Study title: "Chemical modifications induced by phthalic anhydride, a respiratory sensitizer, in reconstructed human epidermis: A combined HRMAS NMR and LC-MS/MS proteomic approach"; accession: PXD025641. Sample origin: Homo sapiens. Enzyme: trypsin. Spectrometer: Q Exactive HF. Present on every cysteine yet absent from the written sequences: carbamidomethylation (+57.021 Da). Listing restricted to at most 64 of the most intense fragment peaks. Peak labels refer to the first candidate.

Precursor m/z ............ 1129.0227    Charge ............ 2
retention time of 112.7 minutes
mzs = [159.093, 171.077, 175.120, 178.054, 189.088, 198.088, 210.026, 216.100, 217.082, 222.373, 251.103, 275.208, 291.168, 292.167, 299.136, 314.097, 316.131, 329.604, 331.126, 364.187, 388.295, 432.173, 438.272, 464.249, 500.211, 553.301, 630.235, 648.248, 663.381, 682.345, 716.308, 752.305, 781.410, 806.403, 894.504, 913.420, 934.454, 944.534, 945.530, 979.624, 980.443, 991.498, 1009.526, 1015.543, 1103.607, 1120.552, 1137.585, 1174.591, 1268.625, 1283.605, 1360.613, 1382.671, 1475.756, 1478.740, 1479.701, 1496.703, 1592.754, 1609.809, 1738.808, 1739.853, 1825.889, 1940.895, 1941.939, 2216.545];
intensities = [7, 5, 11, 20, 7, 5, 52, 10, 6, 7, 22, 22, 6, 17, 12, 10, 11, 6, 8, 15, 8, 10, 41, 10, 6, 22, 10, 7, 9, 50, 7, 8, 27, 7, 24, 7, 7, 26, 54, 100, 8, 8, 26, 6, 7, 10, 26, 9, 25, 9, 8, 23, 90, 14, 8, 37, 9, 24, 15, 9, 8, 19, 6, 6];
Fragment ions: 171.077 b2-H2O, 189.088 b2, 198.088 internal SQ-H2O, 216.100 internal SQ, 217.082 internal SE, 275.208 y2, 292.167 internal YK, 299.136 b3-H2O, 331.126 internal SQN[Deamidated], 432.173 b4, 438.272 y3, 553.301 y4, 630.235 b6-H2O, 648.248 b6, 682.345 y5, 781.410 y6, 894.504 y7, 991.498 y8-H2O, 1009.526 y8, 1120.552 y9-NH3, 1137.585 y9, 1268.625 y10, 1382.671 y11, 1479.701 y12-NH3, 1496.703 y12, 1592.754 y13-NH3, 1609.809 y13, 1825.889 y15, 1940.895 y16
Best hit: TSQN[Deamidated]SELNNMQDLVEDYKK, high
Formula: C93H149N25O38S | Share of listed intensity explained: 46% | Backbone bonds with an ion: 15 of 18 | Taxon: Homo sapiens | Measured neutral mass: 2256.031 Da | Order not fixed by the main ion series: T1-S2, S5-E6